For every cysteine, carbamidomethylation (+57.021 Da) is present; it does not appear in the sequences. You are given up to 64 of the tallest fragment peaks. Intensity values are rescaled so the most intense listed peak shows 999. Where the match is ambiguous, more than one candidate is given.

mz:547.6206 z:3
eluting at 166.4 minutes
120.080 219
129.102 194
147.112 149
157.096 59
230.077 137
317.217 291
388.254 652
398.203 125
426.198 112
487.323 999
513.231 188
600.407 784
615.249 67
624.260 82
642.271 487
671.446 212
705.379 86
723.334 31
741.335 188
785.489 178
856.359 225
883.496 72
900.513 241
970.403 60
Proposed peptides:
1. SPGGVDEVDNALVAGLK | tentative, 50%
2. SPGGVDEVDNALVAGIK | tentative, 50%
Mass alone cannot separate the I and L versions.
Annotated peaks for the leading candidate:
129.102	y1-H2O
147.112	y1
157.096	a2
230.077	internal-DN
317.217	y3
388.254	y4
398.203	b5
426.198	internal-PGGVD
487.323	y5
513.231	b6
600.407	y6
624.260	b7-H2O
642.271	b7
671.446	y7
723.334	b8-H2O
741.335	b8
785.489	y8
856.359	b9
883.496	y9-NH3
900.513	y9
970.403	b10

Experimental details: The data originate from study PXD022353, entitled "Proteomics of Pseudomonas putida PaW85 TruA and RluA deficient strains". This one is from Pseudomonas putida KT2440. Sample details: strain: PaW85 (KT2440 isogenic); material: whole cells; genotype: rluA deletion; medium: M9 glucose + casamino acids; time: mid-log phase. Protein digestion was performed with trypsin. Instrument used: LTQ Orbitrap XL.